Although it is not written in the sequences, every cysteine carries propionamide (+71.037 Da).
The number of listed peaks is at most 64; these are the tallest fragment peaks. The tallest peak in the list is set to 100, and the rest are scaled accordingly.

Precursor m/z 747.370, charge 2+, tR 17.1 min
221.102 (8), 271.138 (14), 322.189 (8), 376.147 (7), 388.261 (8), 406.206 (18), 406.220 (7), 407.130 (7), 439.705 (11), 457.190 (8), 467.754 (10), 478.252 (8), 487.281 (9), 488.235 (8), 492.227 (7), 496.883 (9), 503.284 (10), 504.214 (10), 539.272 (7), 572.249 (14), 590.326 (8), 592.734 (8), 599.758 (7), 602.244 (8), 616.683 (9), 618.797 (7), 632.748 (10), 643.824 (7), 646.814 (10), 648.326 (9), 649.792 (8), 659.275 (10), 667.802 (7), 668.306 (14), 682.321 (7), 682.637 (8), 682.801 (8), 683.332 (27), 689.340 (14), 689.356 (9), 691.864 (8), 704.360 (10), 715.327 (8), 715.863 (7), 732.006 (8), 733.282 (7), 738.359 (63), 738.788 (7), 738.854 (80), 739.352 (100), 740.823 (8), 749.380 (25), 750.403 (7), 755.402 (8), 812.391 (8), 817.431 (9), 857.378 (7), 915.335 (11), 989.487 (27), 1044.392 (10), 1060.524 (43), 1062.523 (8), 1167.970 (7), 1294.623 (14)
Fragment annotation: 388.26 [y3 +IQK]; 503.28 [y4 +D]; 689.34 [y6 +AD]; 817.43 [y7 +K]; 989.49 [y9 +GD]; 1060.52 [y10 +A]; 1294.62 [y12 +AY]; 683.33 [y13++ +A]; 271.14 [b3 +QAA]; 659.28 [b7-H2O]; 738.36 [prec-H2O++]; 738.85 [prec-NH3++]; 739.35 [prec-NH3++ M+1]
Putative peptide: QAAYAGDKADDIQK - high, 99%
Mods: none | Theoretical neutral mass: 1492.7158 Da | Matched intensity: 48% | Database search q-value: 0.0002 | From protein: Spectrin beta chain, non-erythrocytic 1 (SPTBN1, Q01082)

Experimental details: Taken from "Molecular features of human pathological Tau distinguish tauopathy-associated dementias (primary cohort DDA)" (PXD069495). The sample was taken from Homo sapiens. Conditions of this sample: material: cerebral cortex; clinical group: Alzheimer disease; extract: sarkosyl-insoluble fraction. The protein sample was treated with trypsin for digestion. Spectra from timsTOF Pro.